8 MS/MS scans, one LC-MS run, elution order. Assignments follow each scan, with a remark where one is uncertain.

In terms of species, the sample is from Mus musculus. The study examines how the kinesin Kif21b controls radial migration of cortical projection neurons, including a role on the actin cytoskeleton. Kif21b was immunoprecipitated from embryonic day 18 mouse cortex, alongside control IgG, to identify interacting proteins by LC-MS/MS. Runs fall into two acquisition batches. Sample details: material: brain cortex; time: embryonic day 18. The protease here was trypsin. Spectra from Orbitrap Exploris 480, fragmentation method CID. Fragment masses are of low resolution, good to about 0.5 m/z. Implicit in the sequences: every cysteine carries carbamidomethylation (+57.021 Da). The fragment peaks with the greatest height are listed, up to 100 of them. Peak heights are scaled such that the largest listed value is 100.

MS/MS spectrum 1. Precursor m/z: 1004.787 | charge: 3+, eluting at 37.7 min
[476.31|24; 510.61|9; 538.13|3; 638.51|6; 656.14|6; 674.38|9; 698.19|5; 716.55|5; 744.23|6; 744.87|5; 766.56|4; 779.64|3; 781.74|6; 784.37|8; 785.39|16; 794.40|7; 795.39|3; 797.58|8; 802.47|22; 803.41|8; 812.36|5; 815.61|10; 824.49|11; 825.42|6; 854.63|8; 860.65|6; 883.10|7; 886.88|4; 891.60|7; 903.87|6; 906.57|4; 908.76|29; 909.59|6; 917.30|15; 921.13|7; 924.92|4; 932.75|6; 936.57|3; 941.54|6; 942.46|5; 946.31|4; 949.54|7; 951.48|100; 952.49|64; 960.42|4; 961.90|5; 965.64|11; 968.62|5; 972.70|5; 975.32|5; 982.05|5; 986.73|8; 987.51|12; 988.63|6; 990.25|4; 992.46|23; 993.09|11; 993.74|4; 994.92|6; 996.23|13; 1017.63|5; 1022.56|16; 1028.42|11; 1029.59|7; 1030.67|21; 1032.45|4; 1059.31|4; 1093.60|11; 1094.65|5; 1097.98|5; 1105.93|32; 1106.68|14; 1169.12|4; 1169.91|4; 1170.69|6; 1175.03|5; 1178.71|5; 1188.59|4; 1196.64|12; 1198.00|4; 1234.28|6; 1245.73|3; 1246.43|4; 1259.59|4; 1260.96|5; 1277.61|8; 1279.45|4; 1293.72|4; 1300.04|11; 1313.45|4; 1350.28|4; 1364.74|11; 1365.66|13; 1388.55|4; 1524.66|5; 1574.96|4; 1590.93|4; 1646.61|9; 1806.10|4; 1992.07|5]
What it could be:
#1 SEGAAEEQPEPAPAPEQ(deam)EAAAPGPAAGGEAPK 55%
#2 SEGAAEEQPEPAPAPEQEAAAPGPAAGGEAPK isolated at M+1 15%
Labelled peaks (top candidate): y11^2 = 476.31, b7 = 674.38, b8-18 = 784.37, b8-17 = 785.39, y9 = 797.58, b8 = 802.47, b8 isotope = 803.41, y10 = 854.63, y20^2 = 908.76, b18^2 = 924.92, y11 = 951.48, y11 isotope = 952.49, y22^2 = 993.09, b20^2 = 996.23, y12 = 1022.56, b10 = 1028.42, b10 isotope = 1029.59, y13 = 1093.60, y13 isotope = 1094.65, y24^2 = 1105.93, b12 = 1196.64, b14 = 1364.74, b16 = 1590.93

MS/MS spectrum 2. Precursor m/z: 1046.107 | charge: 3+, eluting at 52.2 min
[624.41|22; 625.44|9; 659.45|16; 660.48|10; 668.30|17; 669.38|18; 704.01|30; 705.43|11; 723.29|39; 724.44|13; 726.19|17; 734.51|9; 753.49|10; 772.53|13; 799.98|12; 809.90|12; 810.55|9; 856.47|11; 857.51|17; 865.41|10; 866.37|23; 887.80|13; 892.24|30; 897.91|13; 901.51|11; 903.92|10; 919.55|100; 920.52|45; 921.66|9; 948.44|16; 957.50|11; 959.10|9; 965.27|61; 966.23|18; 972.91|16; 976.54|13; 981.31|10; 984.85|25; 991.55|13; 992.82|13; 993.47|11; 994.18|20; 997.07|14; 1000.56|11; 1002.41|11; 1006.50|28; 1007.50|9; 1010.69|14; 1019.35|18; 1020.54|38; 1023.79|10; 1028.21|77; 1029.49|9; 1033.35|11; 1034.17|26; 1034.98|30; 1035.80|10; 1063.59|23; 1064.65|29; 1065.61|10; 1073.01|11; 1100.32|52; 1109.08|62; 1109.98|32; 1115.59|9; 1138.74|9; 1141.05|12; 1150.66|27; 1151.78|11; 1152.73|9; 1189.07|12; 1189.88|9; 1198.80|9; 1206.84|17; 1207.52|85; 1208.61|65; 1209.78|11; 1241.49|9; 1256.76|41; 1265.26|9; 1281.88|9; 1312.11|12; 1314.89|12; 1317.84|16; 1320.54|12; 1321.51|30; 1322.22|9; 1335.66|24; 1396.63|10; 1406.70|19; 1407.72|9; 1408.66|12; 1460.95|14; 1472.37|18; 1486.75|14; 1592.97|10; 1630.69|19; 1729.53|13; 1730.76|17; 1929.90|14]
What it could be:
#1 SDEYN(deam)SHDEYTCQVAQGSGSPVVQSFSR isolated at M+1 85%
Labelled peaks: y5 = 624.41, y5 isotope = 625.44, y14^2 = 704.01, y6-18 = 705.43, y6 = 723.29, y6 isotope = 724.44, y15^2 = 753.49, b14^2 = 865.41, y8 = 919.55, y8 isotope = 920.52, b16^2 = 965.27, b17^2 = 993.47, y9 = 1006.50, y9 isotope = 1007.50, y19-18^2 = 1020.54, y19^2 = 1029.49, y10 = 1063.59, b20-18^2 or b20-17^2 = 1100.32, b20^2 = 1109.08, y11 = 1150.66, y12 = 1207.52, y12 isotope = 1208.61, b10 = 1241.49, b23^2 = 1256.76, b24^2 = 1320.54, y24^2 = 1321.51, y13 = 1335.66, y14 = 1406.70, y14 isotope = 1407.72, b13 = 1630.69, b14 = 1729.53

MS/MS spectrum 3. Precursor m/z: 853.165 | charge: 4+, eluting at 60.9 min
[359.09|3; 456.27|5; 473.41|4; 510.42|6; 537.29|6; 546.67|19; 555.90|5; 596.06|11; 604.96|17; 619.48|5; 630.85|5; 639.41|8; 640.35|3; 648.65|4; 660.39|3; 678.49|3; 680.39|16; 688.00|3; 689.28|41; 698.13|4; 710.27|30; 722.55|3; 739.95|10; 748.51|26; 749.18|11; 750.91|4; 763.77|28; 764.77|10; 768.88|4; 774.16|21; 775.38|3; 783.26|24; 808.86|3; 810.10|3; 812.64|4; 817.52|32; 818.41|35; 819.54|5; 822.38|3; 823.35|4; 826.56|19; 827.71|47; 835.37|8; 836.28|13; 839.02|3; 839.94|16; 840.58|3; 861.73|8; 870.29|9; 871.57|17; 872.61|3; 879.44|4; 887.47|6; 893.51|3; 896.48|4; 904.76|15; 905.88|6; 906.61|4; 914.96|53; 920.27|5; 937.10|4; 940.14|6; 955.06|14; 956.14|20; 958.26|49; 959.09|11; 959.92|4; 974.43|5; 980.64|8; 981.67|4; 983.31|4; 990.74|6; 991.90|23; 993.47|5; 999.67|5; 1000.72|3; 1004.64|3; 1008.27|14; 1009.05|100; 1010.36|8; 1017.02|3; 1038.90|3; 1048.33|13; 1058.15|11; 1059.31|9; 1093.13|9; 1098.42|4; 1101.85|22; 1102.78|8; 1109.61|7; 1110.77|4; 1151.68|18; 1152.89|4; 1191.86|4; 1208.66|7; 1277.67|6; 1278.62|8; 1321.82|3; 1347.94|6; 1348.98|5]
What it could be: unassigned

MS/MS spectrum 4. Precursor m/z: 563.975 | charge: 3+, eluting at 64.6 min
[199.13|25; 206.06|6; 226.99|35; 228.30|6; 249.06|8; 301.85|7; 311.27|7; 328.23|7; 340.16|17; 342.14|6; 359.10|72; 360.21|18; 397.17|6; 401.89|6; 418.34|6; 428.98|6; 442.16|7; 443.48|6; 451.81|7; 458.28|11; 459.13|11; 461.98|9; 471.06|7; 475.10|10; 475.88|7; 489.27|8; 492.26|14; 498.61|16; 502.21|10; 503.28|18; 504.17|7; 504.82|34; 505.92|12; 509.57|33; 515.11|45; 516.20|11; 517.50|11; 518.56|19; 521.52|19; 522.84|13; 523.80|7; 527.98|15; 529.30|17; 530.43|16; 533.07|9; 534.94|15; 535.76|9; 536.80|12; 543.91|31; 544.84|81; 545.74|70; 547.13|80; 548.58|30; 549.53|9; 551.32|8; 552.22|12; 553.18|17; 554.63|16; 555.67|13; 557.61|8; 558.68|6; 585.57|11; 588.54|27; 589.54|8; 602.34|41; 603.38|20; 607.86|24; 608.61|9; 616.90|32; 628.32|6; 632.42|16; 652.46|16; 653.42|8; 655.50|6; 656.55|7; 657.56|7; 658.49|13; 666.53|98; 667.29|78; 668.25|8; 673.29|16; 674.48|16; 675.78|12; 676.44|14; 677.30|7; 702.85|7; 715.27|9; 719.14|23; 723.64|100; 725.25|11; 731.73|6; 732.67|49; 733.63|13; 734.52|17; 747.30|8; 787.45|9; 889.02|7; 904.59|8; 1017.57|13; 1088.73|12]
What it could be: unknown

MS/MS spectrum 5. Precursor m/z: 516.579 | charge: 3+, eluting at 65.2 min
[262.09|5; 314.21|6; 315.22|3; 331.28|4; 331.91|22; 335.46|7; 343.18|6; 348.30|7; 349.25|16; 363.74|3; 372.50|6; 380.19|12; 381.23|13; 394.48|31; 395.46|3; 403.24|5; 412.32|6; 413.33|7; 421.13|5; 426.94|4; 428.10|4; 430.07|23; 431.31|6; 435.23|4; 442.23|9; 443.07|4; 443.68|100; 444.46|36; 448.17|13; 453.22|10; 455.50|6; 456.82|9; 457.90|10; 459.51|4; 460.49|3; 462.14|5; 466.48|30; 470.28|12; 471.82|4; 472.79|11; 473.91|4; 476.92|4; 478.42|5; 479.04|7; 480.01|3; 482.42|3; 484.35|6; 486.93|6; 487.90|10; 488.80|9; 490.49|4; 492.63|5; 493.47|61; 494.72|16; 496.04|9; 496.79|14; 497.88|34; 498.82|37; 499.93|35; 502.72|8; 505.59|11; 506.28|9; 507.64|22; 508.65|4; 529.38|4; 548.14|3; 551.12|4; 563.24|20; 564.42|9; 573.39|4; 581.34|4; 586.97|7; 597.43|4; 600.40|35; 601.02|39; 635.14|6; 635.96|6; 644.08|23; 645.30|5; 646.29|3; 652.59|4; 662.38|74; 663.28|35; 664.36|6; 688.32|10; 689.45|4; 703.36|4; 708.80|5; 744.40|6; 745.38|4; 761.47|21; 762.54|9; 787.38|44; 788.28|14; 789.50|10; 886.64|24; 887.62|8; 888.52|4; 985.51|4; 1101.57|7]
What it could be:
#1 TPEVTCVVVDVSQD 98%
Labelled peaks: y2 = 262.09, y3 = 349.25, b7^2 = 394.48, b8^2 = 443.68, y4 = 448.17, b9^2 = 493.47, y5 = 563.24, y5 isotope = 564.42, b11^2 = 600.40, b12^2 = 644.08, y6 = 662.38, y6 isotope = 663.28, b6 = 688.32, b6 isotope = 689.45, y7 = 761.47, y7 isotope = 762.54, b7 = 787.38, b7 isotope = 788.28, b8 = 886.64, b8 isotope = 887.62, b9 = 985.51

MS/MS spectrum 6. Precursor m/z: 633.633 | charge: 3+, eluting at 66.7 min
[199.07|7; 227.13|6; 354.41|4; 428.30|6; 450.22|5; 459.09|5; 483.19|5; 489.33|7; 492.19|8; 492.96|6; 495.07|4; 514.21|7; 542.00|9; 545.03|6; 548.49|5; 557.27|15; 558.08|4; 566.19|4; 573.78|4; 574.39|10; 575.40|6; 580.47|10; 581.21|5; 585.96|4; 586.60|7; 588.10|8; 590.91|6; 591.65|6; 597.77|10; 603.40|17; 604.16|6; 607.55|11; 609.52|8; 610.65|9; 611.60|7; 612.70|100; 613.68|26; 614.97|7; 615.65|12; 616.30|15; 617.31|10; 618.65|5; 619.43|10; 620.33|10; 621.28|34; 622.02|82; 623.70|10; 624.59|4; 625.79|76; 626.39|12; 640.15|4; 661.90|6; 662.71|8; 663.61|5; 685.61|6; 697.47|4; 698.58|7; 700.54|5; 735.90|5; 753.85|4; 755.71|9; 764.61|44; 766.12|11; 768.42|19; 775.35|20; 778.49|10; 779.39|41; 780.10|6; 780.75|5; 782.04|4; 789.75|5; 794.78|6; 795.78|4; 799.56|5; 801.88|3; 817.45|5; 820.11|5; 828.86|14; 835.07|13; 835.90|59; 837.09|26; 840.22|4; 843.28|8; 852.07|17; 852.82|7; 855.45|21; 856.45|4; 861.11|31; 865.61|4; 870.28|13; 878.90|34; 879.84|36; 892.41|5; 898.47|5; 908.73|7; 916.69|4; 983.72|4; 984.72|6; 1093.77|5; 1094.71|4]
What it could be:
#1 (carb)-VTQGTTSVVQSFNRGDC 85%
Labelled peaks: y8^2 = 492.19, y9^2 = 542.00, y5-18 or a6 = 603.40, y5 = 621.28, y13^2 = 735.90, y14^2 = 764.61, b14-18^2 = 766.12, y6 = 768.42, b14^2 = 775.35, b8 = 817.45, y15^2 = 828.86, b16-18^2 = 852.07, y7 = 855.45, y7 isotope = 856.45, b16^2 = 861.11, y16^2 = 878.90, b9 = 916.69

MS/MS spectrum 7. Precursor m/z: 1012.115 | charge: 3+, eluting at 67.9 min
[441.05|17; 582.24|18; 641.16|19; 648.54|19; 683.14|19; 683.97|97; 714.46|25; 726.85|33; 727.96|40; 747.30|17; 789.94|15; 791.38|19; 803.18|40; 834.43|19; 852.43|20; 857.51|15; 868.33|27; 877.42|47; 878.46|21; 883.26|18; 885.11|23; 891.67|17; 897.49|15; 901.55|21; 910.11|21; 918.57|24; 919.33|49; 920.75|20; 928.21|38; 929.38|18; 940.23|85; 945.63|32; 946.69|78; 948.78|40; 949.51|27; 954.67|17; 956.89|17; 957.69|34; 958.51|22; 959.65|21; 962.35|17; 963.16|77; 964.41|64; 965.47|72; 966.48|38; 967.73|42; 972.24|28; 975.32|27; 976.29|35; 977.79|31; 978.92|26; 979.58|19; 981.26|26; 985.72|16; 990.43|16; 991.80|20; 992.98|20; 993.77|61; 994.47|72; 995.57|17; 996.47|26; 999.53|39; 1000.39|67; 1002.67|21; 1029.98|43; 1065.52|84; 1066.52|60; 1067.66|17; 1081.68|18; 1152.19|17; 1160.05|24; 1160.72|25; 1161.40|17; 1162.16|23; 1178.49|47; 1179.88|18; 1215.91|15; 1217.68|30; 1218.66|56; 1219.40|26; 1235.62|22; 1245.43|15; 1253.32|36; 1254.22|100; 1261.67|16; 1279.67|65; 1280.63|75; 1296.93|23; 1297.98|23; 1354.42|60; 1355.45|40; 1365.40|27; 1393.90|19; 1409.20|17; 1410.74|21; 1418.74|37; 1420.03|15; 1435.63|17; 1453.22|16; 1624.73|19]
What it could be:
#1 TPQNSADCTYN(deam)LSSTLTLTSTQYNSHK isolated at M+1 20%
#2 TPQN(deam)SADCTYN(deam)LSSTLTLTSTQYNSHK 15%
#3 TPQNSADCTYN(deam)LSSTLTLTSTQ(deam)YNSHK 15%
#4 TPQNSADCTYNLSSTLTLTSTQ(deam)YNSHK isolated at M+1 10%
Labelled peaks (top candidate): b6-17 = 582.24, y13^2 = 747.30, y14^2 = 791.38, y15^2 = 834.43, y7 = 877.42, y7 isotope = 878.46, y17^2 = 948.78, y8 = 964.41, b9 = 975.32, y18^2 = 1029.98, y9 = 1065.52, y9 isotope = 1066.52, y20^2 = 1160.72, y10 = 1178.49, y11-18 = 1261.67, y11 = 1279.67, y24^2 = 1354.42

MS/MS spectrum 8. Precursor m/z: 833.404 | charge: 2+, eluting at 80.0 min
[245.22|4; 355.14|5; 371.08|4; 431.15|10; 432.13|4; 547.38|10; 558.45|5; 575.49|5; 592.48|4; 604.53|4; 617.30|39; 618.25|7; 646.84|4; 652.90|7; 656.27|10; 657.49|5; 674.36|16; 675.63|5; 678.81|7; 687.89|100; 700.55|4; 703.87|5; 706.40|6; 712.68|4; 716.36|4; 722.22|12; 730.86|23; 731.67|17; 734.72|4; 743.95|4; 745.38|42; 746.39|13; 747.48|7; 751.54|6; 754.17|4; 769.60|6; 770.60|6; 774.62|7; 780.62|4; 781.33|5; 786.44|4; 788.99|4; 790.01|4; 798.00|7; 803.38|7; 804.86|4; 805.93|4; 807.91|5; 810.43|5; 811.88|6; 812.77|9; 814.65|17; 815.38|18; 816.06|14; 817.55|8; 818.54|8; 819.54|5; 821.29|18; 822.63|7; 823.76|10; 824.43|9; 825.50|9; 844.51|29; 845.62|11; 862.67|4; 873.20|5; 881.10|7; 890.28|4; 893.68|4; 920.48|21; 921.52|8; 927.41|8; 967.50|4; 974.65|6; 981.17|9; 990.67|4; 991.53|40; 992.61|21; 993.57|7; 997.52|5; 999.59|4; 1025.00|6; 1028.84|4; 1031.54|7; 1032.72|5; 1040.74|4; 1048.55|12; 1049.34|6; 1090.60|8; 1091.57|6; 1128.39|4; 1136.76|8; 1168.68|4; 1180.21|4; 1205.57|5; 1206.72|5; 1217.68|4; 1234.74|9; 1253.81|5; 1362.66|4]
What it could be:
#1 GFSPADVFVQWQQR isolated at M+1 80%
Labelled peaks: y3 = 431.15, a6 = 547.38, y4 = 617.30, y4 isotope = 618.25, b7-18 = 656.27, b7 = 674.36, y12^2 = 730.86, y5 = 745.38, y5 isotope = 746.39, b8-18 = 803.38, b8 = 821.29, parent-18^2 = 823.76, y6 = 844.51, y6 isotope = 845.62, b9 = 920.48, b9 isotope = 921.52, y7 = 991.53, y7 isotope = 992.61, b10-17 = 1031.54, b10-17 isotope = 1032.72, b10 = 1048.55, y8 = 1090.60, y8 isotope = 1091.57, y9 = 1205.57, y9 isotope = 1206.72, b11-17 = 1217.68, b11 = 1234.74, b12 = 1362.66